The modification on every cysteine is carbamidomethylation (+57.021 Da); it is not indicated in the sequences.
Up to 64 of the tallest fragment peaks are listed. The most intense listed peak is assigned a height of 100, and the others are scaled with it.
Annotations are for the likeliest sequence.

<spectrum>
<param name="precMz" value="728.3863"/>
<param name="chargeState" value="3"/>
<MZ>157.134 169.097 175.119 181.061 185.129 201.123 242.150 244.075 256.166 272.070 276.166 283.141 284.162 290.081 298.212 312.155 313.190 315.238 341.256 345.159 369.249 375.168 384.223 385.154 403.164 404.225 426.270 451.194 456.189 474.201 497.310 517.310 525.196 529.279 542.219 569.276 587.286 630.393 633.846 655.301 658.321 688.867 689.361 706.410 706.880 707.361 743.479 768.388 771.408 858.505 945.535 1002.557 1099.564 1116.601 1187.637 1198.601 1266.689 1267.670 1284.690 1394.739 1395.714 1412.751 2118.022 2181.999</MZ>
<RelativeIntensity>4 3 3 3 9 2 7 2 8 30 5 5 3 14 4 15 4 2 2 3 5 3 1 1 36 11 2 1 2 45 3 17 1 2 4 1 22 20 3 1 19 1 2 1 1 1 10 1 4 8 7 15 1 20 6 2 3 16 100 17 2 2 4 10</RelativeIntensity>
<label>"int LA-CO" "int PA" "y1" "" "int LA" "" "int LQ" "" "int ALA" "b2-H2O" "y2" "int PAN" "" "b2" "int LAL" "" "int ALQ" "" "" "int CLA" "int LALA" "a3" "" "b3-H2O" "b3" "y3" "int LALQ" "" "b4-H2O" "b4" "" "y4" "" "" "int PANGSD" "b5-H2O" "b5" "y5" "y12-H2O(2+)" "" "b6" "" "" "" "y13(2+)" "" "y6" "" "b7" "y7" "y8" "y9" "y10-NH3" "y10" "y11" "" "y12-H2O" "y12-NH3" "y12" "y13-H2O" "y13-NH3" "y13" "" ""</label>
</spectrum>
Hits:
1. [Acetyl]-SCLALALQPANGSDILLQTR - near certain, 99%
Modifications: acetylation on the N-terminus
Elemental formula: C93H159N27O31S
Mass error: -2.1 ppm
Matched intensity: 89%
From protein: (thale cress) hypothetical protein (AXX17_At5g56720, A0A178UDG0)
Species: Arabidopsis thaliana
Stretches of unproven order: S1-C2

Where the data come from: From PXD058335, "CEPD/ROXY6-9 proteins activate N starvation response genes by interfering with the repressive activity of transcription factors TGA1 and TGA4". Derived from Arabidopsis thaliana. Sample conditions: strain: Col-0; material: root; treatment: biotin 150 µM, 1 h; extract: streptavidin pull-down of biotinylated proteins. Digestion enzyme: trypsin. The peptides were measured on Q Exactive HF. These are deconvoluted peaks, so an ion of higher charge, the precursor included, can appear at its 1+ m/z.